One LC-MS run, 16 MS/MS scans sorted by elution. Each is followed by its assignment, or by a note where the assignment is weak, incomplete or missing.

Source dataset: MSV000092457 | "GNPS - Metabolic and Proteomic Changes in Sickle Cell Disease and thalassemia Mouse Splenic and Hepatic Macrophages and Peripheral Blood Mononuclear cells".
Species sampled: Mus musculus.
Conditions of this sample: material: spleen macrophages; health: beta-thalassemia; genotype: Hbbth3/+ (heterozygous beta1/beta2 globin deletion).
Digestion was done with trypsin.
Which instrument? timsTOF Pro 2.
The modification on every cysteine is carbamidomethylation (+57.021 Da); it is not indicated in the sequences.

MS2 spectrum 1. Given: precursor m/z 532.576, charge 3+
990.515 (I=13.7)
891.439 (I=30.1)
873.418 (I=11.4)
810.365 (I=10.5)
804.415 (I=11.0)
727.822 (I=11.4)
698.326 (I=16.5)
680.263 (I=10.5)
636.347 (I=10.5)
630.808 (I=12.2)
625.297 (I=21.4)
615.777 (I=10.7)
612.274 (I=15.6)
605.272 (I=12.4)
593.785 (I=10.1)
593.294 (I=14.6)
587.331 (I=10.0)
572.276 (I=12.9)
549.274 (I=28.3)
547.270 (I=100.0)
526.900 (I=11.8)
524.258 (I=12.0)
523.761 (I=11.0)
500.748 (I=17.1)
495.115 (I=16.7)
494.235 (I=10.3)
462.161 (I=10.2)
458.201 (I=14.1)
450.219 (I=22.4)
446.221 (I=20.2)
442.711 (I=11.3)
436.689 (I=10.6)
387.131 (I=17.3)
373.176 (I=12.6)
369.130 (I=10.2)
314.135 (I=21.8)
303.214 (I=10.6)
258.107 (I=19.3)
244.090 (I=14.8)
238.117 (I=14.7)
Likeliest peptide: SNEQM(ox)VSEKPSESK (90%)
Explained peaks: 314.135 = internal-PSE | 446.221 = y8++ | 450.219 = y4 | 526.900 = precursor-NH3+++ | 547.270 = y5 | 804.415 = y7 | 873.418 = y8-H2O | 891.439 = y8 | 990.515 = y9

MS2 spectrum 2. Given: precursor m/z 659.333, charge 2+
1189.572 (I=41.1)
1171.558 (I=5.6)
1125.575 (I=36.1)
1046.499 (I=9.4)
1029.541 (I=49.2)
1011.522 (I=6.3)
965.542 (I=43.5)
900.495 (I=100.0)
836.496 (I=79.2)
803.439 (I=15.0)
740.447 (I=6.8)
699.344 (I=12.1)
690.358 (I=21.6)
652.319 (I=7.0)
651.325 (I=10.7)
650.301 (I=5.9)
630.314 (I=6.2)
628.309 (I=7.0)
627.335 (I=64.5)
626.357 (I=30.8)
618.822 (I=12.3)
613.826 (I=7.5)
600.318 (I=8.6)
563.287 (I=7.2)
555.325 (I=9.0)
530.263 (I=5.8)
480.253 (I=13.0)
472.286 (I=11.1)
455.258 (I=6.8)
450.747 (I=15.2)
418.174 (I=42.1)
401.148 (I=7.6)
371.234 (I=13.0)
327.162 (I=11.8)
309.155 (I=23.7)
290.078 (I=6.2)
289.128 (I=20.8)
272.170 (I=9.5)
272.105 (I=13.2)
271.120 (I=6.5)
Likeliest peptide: KCEPIAM(ox)TVPR (99%)
Explained peaks: 271.120 = b2-H2O | 272.105 = b2-NH3 | 272.170 = y2 | 289.128 = b2 | 290.078 = internal-CE | 371.234 = y3 | 401.148 = b3-NH3 | 418.174 = b3 | 450.747 = y8++ | 455.258 = y4-NH3 | 472.286 = y4 | 530.263 = internal-PIAM(ox)T | 555.325 = y5-CH4SO | 600.318 = a5 | 626.357 = y6-CH4SO | 627.335 = precursor-CH4SO++ | 628.309 = b5 | 690.358 = y6 | 699.344 = b6 | 803.439 = y7 | 836.496 = y8-CH4SO | 900.495 = y8 | 965.542 = y9-CH4SO | 1011.522 = y9-H2O | 1029.541 = y9 | 1046.499 = b9 | 1171.558 = y10-H2O | 1189.572 = y10

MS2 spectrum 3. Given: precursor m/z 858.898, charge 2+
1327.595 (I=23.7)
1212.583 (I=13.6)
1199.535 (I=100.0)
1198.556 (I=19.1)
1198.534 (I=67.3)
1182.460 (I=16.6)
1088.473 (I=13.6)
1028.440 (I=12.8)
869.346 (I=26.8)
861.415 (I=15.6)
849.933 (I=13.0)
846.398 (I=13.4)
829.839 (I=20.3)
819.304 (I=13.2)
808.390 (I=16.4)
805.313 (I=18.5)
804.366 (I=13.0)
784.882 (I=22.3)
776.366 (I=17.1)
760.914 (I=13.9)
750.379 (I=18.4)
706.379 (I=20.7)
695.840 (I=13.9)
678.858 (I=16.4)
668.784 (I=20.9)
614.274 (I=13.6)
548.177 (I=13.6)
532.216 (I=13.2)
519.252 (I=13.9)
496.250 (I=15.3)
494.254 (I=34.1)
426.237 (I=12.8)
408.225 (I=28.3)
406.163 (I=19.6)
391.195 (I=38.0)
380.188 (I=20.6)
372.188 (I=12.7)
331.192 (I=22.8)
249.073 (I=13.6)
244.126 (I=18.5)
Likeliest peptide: IYNQPSENYNYPSK (90%)
Explained peaks: 331.192 = y3 | 391.195 = b3 | 494.254 = y4 | 519.252 = b4 | 1198.534 = y10

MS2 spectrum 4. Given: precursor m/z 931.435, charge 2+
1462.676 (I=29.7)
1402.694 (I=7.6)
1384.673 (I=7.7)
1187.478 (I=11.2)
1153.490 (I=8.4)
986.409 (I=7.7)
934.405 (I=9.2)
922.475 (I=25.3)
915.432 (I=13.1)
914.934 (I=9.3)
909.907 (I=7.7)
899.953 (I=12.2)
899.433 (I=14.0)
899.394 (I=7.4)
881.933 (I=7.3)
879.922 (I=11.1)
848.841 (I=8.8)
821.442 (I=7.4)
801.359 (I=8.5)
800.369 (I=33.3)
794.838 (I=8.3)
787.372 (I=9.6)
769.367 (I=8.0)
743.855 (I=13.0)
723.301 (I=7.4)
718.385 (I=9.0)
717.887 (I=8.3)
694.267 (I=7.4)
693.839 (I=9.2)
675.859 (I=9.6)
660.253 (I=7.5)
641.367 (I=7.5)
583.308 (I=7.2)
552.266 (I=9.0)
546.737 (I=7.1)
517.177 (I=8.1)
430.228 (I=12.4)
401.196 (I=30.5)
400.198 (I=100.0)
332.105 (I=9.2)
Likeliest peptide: YVHPLTEEAIEEM(ox)ER (60%) / other (40%)
Explained peaks: 400.198 = b3 | 800.369 = y13++ | 899.433 = precursor-CH4SO++ | 1462.676 = y12

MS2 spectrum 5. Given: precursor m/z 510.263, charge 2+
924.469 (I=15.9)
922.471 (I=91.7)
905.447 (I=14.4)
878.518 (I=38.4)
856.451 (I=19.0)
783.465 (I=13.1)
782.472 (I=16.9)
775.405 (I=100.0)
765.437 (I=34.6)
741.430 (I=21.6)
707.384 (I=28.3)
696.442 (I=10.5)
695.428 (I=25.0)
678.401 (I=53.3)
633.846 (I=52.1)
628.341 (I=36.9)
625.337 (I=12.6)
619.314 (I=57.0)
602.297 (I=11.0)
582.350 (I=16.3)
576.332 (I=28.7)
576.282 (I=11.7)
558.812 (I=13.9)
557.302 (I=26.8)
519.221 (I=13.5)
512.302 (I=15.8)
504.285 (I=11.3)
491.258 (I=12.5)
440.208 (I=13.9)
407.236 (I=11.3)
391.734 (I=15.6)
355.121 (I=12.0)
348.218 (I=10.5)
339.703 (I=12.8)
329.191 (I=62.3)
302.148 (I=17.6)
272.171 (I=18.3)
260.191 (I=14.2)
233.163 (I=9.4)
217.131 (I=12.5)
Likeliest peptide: YDLALDPGR (99%)
Explained peaks: 329.191 = y3 | 557.302 = y5 | 628.341 = y6 | 741.430 = y7 | 856.451 = y8

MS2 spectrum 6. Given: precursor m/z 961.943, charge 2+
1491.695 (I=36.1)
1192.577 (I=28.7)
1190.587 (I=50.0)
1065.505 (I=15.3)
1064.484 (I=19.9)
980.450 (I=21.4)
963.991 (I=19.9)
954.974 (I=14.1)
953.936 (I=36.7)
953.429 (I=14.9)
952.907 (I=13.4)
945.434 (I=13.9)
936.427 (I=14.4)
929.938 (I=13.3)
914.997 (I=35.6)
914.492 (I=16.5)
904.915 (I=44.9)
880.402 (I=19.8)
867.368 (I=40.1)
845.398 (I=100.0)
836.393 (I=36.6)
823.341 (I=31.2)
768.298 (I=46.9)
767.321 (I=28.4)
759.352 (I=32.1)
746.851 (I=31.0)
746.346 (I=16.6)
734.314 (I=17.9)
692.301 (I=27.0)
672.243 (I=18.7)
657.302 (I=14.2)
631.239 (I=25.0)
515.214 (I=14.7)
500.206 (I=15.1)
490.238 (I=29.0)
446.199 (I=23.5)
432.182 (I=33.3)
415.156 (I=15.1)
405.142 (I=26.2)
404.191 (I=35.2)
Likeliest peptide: NPGYPQSEGLLGECM(ox)VR (90%)
Explained peaks: 404.191 = y3-NH3 | 415.156 = b4-NH3 | 432.182 = b4 | 657.302 = b6 | 746.346 = y13++ | 767.321 = y6 | 880.402 = y7 | 904.915 = y16++ | 929.938 = precursor-CH4SO++ | 953.429 = precursor-NH3++ | 1491.695 = y13
Likely interfering peptide: AM(ox)ADPEVQQIMSDPAM(ox)R, charge 2, m/z 961.43; its peaks: 405.142 = b4 | 631.239 = b6 | 692.301 = y6 | 823.341 = y7 | 936.427 = y8 | 1064.484 = y9

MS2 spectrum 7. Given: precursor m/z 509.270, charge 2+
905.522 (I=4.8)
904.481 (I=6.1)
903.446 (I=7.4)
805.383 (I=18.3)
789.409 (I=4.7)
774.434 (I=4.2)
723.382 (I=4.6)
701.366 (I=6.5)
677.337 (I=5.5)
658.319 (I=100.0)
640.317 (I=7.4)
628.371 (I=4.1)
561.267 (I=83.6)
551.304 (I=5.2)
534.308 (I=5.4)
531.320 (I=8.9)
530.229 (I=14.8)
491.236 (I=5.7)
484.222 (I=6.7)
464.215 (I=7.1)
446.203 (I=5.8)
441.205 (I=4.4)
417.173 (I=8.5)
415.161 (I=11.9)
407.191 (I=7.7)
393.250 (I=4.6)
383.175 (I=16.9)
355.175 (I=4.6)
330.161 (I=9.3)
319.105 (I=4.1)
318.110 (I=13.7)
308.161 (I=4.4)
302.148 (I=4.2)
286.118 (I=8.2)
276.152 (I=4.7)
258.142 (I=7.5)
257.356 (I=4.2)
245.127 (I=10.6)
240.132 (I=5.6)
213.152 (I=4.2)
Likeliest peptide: LVFPPGMEK (99%)
Explained peaks: 245.127 = internal-FP | 258.142 = y2-H2O | 276.152 = y2 | 286.118 = internal-PGM | 318.110 = internal-GME | 383.175 = internal-PPGM | 407.191 = y3 | 415.161 = internal-PGME | 446.203 = y4-H2O | 464.215 = y4 | 561.267 = y5 | 640.317 = y6-H2O | 658.319 = y6 | 805.383 = y7

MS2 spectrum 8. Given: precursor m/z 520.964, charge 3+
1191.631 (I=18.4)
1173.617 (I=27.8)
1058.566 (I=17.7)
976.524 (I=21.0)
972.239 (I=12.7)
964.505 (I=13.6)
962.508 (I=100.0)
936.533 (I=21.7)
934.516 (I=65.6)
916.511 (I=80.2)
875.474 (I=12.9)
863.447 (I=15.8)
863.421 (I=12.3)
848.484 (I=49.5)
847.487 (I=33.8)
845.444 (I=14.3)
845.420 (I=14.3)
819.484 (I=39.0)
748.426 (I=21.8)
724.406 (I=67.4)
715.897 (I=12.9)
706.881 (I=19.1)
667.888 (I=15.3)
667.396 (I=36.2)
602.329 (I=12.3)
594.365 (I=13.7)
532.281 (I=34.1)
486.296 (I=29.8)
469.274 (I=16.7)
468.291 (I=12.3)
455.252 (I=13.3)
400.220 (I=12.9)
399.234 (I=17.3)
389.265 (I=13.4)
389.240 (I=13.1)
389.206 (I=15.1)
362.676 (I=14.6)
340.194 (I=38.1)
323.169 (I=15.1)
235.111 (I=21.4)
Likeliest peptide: LDFLRPFSVPNKK (90%)
Explained peaks: 468.291 = y4-H2O | 469.274 = y4-NH3 | 486.296 = y4 | 715.897 = y12-NH3++ | 724.406 = y12++ | 819.484 = y7 | 916.511 = y8 | 976.524 = b8 | 1058.566 = b9-NH3

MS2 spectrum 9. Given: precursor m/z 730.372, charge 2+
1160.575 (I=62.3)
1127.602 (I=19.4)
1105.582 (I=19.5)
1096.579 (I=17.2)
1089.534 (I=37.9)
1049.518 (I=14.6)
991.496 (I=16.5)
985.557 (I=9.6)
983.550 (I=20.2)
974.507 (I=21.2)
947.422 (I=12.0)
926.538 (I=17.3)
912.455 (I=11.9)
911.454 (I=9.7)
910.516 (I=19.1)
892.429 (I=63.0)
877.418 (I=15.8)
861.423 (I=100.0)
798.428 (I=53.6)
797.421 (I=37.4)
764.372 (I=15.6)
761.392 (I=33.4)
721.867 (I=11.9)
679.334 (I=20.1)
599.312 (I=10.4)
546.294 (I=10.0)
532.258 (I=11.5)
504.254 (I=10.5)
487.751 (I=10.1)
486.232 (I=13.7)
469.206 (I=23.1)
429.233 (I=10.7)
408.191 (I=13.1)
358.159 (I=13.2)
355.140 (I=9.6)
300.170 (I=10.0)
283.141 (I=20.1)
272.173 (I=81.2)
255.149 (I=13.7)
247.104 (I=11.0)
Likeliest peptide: WIADLPSM(ox)QLNR (90%)
Explained peaks: 272.173 = a2 | 300.170 = b2 | 486.232 = b4 | 599.312 = b5 | 764.372 = y6 | 797.421 = y7-CH4SO | 861.423 = y7 | 974.507 = y8 | 1089.534 = y9 | 1096.579 = y10-CH4SO | 1160.575 = y10
Likely interfering peptide: DIELVMSQANVSR, charge 2, m/z 731.37; its peaks: 358.159 = b3 | 761.392 = y7 | 892.429 = y8 | 991.496 = y9

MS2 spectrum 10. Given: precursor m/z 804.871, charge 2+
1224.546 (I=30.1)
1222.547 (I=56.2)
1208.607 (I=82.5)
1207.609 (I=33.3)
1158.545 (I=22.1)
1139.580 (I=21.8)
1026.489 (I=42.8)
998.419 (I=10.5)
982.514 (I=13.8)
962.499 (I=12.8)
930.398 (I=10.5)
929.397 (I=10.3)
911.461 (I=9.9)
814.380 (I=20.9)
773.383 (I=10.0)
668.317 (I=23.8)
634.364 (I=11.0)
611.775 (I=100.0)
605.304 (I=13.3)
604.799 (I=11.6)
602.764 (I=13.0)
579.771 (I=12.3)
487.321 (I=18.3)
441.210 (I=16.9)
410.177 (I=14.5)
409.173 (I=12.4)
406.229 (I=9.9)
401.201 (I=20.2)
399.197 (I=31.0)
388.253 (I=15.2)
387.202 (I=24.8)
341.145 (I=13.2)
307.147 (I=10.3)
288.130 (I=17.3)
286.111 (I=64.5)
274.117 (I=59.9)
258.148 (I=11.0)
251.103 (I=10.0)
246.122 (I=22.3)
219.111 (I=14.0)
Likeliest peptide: SWLPQDCTLVDM(ox)K (90%)
Explained peaks: 246.122 = a2 | 274.117 = b2 | 341.145 = internal-PQD | 387.202 = b3 | 409.173 = y3 | 579.771 = y10-CH4SO++ | 602.764 = y10-H2O++ | 611.775 = y10++ | 668.317 = y11++ | 1158.545 = y10-CH4SO | 1222.547 = y10
Likely interfering peptide: FASYIDNYM(ox)VLQK, charge 2, m/z 804.40; its peaks: 219.111 = b2 | 388.253 = y3 | 487.321 = y4 | 911.461 = y7 | 1026.489 = y8 | 1139.580 = y9

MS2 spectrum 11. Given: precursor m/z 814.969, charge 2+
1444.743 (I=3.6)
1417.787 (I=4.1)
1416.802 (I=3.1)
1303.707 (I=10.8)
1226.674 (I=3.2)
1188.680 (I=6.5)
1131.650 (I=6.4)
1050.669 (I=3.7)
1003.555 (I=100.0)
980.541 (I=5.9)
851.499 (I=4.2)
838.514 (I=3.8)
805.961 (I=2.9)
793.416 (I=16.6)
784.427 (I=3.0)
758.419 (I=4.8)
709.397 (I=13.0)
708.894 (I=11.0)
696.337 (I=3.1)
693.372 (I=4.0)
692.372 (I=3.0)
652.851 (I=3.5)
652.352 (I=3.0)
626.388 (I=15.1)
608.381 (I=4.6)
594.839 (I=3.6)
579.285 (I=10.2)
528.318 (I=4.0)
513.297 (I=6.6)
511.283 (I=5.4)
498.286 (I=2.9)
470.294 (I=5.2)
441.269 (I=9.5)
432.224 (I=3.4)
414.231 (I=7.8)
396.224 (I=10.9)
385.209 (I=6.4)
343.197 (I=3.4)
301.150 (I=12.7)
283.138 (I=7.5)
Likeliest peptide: WLIRGPLEYVPSAK (40%) / other (60%)
Explained peaks: 385.209 = y4-NH3 | 626.388 = b5 | 793.416 = y7 | 805.961 = precursor-H2O++ | 1003.555 = y9

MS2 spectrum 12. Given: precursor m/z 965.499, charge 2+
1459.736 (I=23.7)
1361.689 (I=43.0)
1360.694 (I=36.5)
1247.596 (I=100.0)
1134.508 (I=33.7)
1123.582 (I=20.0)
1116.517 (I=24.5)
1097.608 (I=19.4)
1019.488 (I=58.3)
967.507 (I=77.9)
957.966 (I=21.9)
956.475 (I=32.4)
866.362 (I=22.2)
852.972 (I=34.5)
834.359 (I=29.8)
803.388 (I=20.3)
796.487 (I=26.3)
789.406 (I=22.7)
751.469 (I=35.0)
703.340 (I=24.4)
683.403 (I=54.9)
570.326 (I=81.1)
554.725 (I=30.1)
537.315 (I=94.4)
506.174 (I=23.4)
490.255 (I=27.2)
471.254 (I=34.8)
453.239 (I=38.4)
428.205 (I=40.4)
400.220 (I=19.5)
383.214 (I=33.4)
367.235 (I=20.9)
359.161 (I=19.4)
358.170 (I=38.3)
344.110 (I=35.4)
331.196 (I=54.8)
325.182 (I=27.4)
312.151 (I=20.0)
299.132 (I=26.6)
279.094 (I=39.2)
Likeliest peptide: AGQTLVLLDTEGLEDVEK (90%)
Explained peaks: 358.170 = b4 | 400.220 = internal-GQTL | 453.239 = b5-H2O | 471.254 = b5 | 490.255 = y4 | 570.326 = b6 | 683.403 = b7 | 789.406 = y7 | 796.487 = b8 | 1019.488 = y9 | 1116.517 = y10-H2O | 1123.582 = b11-H2O | 1134.508 = y10 | 1247.596 = y11 | 1360.694 = y12 | 1361.689 = y12 M+1 | 1459.736 = y13

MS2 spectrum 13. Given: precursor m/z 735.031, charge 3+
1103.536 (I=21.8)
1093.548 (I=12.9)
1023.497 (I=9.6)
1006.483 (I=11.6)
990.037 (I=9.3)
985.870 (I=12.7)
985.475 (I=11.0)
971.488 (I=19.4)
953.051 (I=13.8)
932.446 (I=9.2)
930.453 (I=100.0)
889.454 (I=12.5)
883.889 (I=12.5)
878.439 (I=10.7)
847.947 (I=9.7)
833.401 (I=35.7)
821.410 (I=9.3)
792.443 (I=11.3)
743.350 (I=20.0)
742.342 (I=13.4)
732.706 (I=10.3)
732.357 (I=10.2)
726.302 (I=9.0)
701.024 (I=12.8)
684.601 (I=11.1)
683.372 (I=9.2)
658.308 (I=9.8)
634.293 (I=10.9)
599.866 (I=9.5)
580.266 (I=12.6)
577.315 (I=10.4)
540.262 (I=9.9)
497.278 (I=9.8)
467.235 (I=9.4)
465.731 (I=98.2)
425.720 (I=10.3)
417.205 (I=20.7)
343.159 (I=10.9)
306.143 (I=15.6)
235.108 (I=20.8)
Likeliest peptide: AYAISGPTVQDGLPPFNWNR (90%)
Explained peaks: 235.108 = b2 | 306.143 = b3 | 343.159 = internal-VQD | 417.205 = y6++ | 465.731 = y7++ | 833.401 = y6 | 930.453 = y7 | 971.488 = b10-NH3 | 1103.536 = b11

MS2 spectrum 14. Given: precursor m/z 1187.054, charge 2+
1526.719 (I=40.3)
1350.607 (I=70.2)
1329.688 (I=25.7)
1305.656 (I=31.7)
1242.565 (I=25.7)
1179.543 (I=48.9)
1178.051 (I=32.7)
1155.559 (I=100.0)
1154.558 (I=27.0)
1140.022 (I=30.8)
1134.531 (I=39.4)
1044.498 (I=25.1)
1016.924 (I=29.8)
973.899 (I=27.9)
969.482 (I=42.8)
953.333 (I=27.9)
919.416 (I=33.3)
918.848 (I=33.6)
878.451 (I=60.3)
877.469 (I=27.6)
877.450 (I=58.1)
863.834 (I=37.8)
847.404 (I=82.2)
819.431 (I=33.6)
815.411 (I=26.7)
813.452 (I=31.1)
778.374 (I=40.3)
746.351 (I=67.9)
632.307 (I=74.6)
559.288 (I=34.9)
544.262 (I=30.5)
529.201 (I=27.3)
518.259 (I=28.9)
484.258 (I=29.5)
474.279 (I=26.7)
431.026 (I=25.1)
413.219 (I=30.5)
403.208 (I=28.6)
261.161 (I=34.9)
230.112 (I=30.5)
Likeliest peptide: APFSVEFVFESGSAATGGNQASGR (90%)
Explained peaks: 230.112 = internal-SAA | 484.258 = b5-H2O | 518.259 = y5 | 632.307 = y6 | 746.351 = y8 | 778.374 = b7 | 847.404 = y9 | 877.450 = b8 | 878.451 = b8 M+1 | 1178.051 = precursor-H2O++ | 1526.719 = b15

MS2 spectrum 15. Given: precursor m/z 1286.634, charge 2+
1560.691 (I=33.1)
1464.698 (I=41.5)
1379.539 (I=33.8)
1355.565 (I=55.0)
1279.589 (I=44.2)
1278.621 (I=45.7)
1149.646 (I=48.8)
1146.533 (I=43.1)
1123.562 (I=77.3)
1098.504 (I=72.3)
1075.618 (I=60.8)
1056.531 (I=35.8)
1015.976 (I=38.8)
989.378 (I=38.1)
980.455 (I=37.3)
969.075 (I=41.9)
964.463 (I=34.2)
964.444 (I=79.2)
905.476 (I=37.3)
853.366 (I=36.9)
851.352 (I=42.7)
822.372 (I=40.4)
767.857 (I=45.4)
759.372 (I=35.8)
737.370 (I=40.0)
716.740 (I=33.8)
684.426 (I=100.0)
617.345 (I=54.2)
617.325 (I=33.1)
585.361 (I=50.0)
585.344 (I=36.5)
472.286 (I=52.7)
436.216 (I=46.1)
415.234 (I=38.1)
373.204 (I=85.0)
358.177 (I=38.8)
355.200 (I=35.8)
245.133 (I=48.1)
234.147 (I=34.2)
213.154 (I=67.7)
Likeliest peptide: LDQLFEM(ox)ADQYQYQVVLVEPK (90%)
Explained peaks: 355.200 = y3-H2O | 373.204 = y3 | 472.286 = y4 | 585.361 = y5 | 617.325 = b5 | 684.426 = y6 | 964.444 = b8

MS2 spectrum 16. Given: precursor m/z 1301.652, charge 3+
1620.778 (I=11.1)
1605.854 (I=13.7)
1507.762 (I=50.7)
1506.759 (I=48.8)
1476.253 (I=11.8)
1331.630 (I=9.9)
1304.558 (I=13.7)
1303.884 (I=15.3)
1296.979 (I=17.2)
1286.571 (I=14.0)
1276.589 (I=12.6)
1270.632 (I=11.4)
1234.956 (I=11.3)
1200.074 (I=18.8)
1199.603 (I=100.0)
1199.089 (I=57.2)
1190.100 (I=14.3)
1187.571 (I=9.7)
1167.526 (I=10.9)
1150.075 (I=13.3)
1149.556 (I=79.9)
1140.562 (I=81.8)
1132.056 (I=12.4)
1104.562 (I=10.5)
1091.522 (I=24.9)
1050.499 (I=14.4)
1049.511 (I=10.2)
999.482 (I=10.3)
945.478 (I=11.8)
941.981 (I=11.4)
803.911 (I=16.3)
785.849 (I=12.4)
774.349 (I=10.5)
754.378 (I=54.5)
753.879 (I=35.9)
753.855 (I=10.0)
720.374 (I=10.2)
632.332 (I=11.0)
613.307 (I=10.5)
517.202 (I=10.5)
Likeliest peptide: ETDAVWLATQNHSTLVTETTVVPFLPVNPEYSSTR (60%) / other (40%)
Explained peaks: 753.879 = y13++ | 754.378 = y13++ M+1 | 945.478 = y17-NH3++ | 1049.511 = b19++ | 1091.522 = b20-NH3++ | 1140.562 = b21-H2O++ | 1149.556 = y10 | 1190.100 = b22-H2O++ | 1199.089 = b22++ | 1506.759 = y13 | 1507.762 = y13 M+1 | 1605.854 = y14